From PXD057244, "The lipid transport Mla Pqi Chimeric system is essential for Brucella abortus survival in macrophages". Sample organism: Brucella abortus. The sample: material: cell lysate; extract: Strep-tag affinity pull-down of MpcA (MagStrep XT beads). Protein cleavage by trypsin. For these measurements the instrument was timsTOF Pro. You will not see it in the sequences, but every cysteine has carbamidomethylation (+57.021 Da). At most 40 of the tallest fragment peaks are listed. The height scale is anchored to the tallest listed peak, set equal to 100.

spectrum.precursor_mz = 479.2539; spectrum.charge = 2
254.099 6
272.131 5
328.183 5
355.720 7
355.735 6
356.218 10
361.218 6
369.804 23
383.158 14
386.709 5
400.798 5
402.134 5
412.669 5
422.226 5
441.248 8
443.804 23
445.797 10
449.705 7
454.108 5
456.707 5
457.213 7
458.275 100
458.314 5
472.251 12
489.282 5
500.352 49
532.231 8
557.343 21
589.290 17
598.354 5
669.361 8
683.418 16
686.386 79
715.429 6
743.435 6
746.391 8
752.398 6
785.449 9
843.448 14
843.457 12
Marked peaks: 361.218 -> y3 | 383.158 -> b4-H2O | 441.248 -> y4-NH3 | 458.275 -> y4 | 557.343 -> y5 | 669.361 -> y6-NH3 | 686.386 -> y6 | 785.449 -> y7
Ranking:
#1 DGVEVPSVR	0.99
Formula: C40H68N12O15
Mass error: +0.6 ppm
Organism: Brucella abortus
Residues whose order the peaks leave open: D1-G2, S7-R9